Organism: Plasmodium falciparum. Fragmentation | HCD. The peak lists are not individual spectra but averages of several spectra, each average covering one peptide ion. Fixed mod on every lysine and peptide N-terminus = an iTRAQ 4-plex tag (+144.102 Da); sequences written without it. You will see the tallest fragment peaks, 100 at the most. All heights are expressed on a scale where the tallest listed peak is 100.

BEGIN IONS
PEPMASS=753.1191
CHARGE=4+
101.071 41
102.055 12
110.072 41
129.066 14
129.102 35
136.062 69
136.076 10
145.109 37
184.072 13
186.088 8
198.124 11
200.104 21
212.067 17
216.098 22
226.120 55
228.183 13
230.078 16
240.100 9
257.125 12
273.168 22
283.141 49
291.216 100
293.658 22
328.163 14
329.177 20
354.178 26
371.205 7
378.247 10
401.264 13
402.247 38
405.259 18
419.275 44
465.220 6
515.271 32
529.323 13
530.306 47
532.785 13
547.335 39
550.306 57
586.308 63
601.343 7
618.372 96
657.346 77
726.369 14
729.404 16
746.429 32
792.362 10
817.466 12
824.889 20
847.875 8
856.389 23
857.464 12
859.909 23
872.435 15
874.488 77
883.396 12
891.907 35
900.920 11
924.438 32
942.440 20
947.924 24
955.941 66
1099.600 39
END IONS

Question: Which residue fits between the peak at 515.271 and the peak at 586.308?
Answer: The observed gap, 71.037, agrees with the residue mass of alanine (A), 71.037.

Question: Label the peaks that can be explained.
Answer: 291.22 -> y1 +K, 419.28 -> y2 +Q, 547.34 -> y3 +Q, 618.37 -> y4 +A, 746.43 -> y5 +Q, 817.47 -> y6 +A, 874.49 -> y7 +G, 1099.60 -> y9 +PQ, 550.31 -> y9²⁺, 273.17 -> b1 +Q, 515.27 -> b3 +QN, 586.31 -> b4 +A, 657.35 -> b5 +A, 872.44 -> b7 +SQ, 792.36 -> b13²⁺, 856.39 -> b14²⁺ +Q, 891.91 -> b15²⁺ +A, 955.94 -> b16²⁺ +Q, 401.26 -> y2-H2O, 402.25 -> y2-NH3, 529.32 -> y3-H2O, 530.31 -> y3-NH3, 601.34 -> y4-NH3, 729.40 -> y5-NH3, 857.46 -> y7-NH3, 726.37 -> b6-H2O, 847.88 -> b14-NH3²⁺, 883.40 -> b15-NH3²⁺, 129.07 -> int GA, 186.09 -> int NA, 198.12 -> int QP-CO, 200.10 -> int QA, 216.10 -> int SQ, 226.12 -> int QP, 257.13 -> int QQ, 283.14 -> int PQG, 328.16 -> int QAQ, 354.18 -> int QPQ, 465.22 -> int HQAQ, 101.07 -> Imm-Q, 110.07 -> Imm-H, 145.11 -> cleaved tag

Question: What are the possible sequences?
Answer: QQNAASQANQM[Oxidation]NHQAQPQGAQAQQK (prob. 0.99)

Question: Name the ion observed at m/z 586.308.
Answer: m/z 586.308: b4, the first 4 residues (QQNA), charge 1+.

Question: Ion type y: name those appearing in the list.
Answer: y1, y2, y3, y4, y5, y6, y7 and y9.

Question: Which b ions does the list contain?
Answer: b1, b3, b4, b5, b7, b13, b14, b15 and b16.